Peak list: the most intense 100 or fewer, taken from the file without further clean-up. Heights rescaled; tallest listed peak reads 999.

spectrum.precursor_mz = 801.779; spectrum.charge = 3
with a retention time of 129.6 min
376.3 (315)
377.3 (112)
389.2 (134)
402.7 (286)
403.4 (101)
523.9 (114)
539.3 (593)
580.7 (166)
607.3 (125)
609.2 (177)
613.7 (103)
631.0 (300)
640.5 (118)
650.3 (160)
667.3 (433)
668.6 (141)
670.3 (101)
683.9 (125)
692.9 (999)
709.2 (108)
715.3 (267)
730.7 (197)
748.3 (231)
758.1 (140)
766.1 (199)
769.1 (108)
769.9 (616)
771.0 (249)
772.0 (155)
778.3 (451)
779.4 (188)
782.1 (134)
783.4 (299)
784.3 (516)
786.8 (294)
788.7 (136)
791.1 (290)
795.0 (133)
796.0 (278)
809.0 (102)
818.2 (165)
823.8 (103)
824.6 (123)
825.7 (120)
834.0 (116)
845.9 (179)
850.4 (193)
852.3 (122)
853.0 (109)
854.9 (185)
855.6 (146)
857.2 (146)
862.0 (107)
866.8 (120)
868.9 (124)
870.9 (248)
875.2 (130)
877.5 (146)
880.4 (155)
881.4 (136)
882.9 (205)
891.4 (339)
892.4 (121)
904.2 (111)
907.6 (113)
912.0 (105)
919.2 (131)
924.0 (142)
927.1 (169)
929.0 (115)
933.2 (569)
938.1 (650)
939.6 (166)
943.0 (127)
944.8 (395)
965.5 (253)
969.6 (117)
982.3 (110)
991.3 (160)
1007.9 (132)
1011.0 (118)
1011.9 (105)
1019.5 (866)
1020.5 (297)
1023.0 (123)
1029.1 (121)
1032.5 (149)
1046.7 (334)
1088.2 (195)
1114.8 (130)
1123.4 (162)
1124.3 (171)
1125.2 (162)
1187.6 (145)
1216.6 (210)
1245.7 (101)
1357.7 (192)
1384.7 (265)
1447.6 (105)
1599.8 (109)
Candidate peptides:
- (tmt)-C(cam)QLFIQPAGILEHQYK(tmt) (firm, 99%)
Formula: C105[13C]8H177N25[15N]2O28S; Monoisotopic mass: 2402.3186 Da; Share of listed intensity explained: 35%; Bonds covered: 9 of 15; Protein: Intermembrane lipid transfer protein VPS13C (VPS13C, Q709C8); Order taken from the database: C1-F4, P7-A8, G9-I10, L11-E12
Peak labels: 376.3: y1, 539.3: y2, 667.3: y3, 402.7: y4++, 1046.7: y6, 523.9: y6++, 1216.6: y8, 1384.7: y10, 692.9: y10++, 778.3: b4, 891.4: b5, 1019.5: b6, 1187.6: b8, 1357.7: b10, 1599.8: b12, 868.9: b13++, 933.2: b14++, 796.0: p-H2O+++, 377.3: y1 13C, 779.4: b4 13C, 892.4: b5 13C, 1020.5: b6 13C

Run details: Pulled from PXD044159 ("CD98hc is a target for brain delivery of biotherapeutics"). Species: Homo sapiens. Proteins were proteolysed with trypsin. MS2 spectra: CID, acquired on Orbitrap Fusion. Fragment m/z values are accurate only to about 0.5.